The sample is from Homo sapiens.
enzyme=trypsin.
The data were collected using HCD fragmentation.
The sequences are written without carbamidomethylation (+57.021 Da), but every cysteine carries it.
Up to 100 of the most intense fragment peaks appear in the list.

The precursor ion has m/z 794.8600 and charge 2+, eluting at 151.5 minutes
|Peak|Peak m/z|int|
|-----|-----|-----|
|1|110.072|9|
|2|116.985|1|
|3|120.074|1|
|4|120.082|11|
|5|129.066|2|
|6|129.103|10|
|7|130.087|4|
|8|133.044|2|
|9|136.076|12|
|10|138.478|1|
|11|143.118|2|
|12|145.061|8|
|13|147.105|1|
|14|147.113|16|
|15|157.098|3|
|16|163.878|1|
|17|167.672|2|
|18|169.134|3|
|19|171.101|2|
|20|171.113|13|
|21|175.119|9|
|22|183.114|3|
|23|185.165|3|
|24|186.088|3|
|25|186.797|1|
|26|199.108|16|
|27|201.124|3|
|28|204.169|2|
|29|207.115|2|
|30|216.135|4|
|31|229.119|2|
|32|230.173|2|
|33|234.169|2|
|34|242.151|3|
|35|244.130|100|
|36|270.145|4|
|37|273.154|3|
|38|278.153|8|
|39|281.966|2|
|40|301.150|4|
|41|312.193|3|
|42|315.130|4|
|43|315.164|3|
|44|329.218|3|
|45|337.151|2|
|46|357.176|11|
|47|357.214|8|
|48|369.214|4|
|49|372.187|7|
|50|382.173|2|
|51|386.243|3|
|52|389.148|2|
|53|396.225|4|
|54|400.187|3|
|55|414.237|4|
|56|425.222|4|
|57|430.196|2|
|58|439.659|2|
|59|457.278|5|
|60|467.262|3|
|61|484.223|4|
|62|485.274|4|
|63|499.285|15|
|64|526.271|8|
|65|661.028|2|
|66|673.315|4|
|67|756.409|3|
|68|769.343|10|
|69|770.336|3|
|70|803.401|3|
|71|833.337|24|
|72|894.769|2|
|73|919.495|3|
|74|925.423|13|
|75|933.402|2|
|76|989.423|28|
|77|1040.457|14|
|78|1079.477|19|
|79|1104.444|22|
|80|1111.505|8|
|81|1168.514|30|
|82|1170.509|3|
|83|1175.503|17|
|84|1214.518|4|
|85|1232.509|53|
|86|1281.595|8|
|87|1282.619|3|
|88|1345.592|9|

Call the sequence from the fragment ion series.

The precursor sits at m/z 794.8600 with charge 2+, so the neutral mass is 1587.705 Da.

The y ladder begins at 19.018 (water plus a proton) and is read from the C-terminus:
y1 147.113: +128.095 = K
y2 278.153: +131.040 = M
y3 425.222: +147.069 = F
y4 526.271: +101.049 = T
y5 673.315: +147.044 = M(+15.99)
y6 833.337: +160.022 = C(+57.02)
y 989.423: +156.086 = a gap that could be R, or G + V
y 1104.444: +115.021 = D
y 1232.509: +128.065 = a gap that could be Q, or A + G
y 1345.592: +113.083 = L/I
Gap from the last y ion to MH+: 243.12 = a gap that could be D + K, or G + W, or R + S

b ions, from the N-terminus, starting at a proton (1.007):
b2 145.061: +144.054 = a gap that could be G + S
b3 244.130: +99.069 = V
b4 357.214: +113.084 = L/I
b5 414.237: +57.023 = G
b6 485.274: +71.037 = A

So far the sequence reads [144.054 Da]VLGAD[156.086 Da]CM(ox)TFMK, with masses in place of the unread parts. L = Leu or Ile.

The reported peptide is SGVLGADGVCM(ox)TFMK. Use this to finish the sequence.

- SG: calculated 144.053, observed 144.054
- GV: calculated 156.090, observed 156.086
The peptide's calculated mass is 1587.710 Da.

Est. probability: 99%
Fragment ions: y1 +K = 147.11; y2 +M = 278.15; y3 +F = 425.22; y4 +T = 526.27; y5 +M(ox) = 673.32; y6 +C = 833.34; y8 +GV = 989.42; y9 +D = 1104.44; y10 +A = 1175.50; y11 +G = 1232.51; y12 +L = 1345.59; b2 +SG = 145.06; b3 +V = 244.13; b4 +L = 357.21; b5 +G = 414.24; b6 +A = 485.27; y1-H2O = 129.10; y1-NH3 = 130.09; y6-CH4SO = 769.34; y8-CH4SO = 925.42; y9-CH4SO = 1040.46; y11-CH4SO = 1168.51; y11-H2O = 1214.52; y12-CH4SO = 1281.60; b5-H2O = 396.23; b6-H2O = 467.26; a3 = 216.14; a4 = 329.22; a5 = 386.24; a6 = 457.28; internal-GA = 129.07; internal-LG-CO = 143.12; internal-GV = 157.10; internal-LG = 171.11; internal-LGA = 242.15; internal-LGAD = 357.18; imm(F) = 120.08; imm(C(cam)) = 133.04